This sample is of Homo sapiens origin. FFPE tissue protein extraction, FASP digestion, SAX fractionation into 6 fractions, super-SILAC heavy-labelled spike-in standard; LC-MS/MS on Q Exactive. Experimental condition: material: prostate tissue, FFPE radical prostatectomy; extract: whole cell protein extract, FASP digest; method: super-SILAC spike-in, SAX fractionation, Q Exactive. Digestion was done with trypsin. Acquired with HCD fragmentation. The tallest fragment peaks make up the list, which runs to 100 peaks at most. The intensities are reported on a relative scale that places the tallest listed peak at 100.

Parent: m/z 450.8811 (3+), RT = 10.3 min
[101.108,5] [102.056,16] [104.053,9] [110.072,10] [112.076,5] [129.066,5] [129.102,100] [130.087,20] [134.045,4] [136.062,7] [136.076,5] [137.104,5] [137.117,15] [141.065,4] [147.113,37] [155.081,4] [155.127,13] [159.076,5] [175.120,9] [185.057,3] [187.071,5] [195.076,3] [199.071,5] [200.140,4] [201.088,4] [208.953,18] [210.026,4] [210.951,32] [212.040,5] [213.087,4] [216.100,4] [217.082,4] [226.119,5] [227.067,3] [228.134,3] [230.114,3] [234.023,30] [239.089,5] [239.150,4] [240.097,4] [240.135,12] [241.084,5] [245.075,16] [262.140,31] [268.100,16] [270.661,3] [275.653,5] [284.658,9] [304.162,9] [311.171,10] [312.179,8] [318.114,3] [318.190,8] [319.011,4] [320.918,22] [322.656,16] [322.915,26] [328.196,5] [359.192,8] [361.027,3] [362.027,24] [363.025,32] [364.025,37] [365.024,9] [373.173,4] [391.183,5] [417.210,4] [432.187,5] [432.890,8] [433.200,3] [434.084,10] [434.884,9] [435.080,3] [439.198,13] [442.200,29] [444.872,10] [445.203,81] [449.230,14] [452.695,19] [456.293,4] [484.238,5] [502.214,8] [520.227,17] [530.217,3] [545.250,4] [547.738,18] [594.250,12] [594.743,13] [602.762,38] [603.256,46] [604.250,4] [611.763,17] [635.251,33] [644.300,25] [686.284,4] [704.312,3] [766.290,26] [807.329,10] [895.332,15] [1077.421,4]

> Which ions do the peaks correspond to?
147.11 y1+ | 262.14 y2+ | 391.18 y3+ | 520.23 y4+ | 635.25 y5+ | 766.29 y6+ | 895.33 y7+ | 547.74 y9++ | 611.76 y10++ | 328.20 b3+ | 456.29 b4+ | 545.25 b9++ | 602.76 b10++ | 129.10 y1-H2O+ | 130.09 y1-NH3+ | 373.17 y3-H2O+ | 502.21 y4-H2O+ | 603.26 y10-NH3++ | 239.15 b2-H2O+ | 240.14 b2-NH3+ | 311.17 b3-NH3+ | 284.66 b5-NH3++ | 594.25 b10-NH3++ | 101.11 a1+ | 444.87 prec-H2O+++ | 445.20 prec-NH3+++ | 102.06 imm E | 104.05 imm M

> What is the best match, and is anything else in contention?
KQAKEMDEEDK (confidence 99%)

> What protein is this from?
Translation machinery-associated protein 7 (TMA7, Q9Y2S6), residues 17 to 27.

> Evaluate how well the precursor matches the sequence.
m/z (calc) = 450.8784; error = +6.0 ppm.

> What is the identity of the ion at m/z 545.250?
The peak at m/z 545.250 is b9++: the first 9 residues (KQAKEMDEE), charge 2+.